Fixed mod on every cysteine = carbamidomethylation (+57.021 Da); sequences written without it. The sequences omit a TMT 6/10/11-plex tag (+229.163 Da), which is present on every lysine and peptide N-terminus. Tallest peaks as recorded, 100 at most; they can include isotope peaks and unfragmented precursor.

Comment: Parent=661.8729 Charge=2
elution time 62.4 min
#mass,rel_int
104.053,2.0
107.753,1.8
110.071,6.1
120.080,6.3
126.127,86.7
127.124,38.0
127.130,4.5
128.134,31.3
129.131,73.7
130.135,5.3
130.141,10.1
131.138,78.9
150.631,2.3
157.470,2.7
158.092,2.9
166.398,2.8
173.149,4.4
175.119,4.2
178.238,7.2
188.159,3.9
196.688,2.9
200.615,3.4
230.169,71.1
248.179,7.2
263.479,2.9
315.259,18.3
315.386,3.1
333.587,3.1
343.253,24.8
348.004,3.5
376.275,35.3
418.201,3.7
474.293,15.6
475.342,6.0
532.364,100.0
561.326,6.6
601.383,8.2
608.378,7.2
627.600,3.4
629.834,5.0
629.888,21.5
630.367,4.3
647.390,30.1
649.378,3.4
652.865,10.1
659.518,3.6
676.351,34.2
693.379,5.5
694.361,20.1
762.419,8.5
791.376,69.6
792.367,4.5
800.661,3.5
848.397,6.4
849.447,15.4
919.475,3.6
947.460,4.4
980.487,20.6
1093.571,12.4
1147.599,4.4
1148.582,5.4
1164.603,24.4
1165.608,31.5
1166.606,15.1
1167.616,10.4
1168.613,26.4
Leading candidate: LMSDN[Deamidated]GVK - 0.99
PTMs: deamidation on N5; Elemental formula: C51[13C]8H101N11[15N]2O18S; Mass error: -0.4 ppm; Bond coverage: 7 of 7; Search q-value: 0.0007; From protein: Succinate--CoA ligase [ADP-forming] subunit beta, mitochondrial (SUCLG2, A0ABI7W6B3); Stretches of unproven order: none
Annotation: 532.36 is y3, 126.13 is reporter, 131.14 is reporter, 129.13 is reporter, 230.17 is cleaved tag, 791.38 is b5, 127.12 is reporter, 376.28 is y1, 676.35 is b4, 128.13 is reporter, 647.39 is y4, 343.25 is b1, 980.49 is y7, 315.26 is a1, 474.29 is b2, 849.45 is y6, 130.14 is reporter, 652.87 is precursor-H2O++, 762.42 is y5, 561.33 is b3, 848.40 is b6, 475.34 is y2, 130.14 is reporter, 127.13 is reporter, 947.46 is b7, 630.37 is y4-NH3, 919.48 is a7, 104.05 is Imm-M

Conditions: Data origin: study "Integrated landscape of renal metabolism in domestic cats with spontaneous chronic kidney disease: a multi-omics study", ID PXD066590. The sample is from Felis catus. The sample: material: kidney cortex. Protease for the digest: trypsin. The instrument was Orbitrap Fusion Lumos.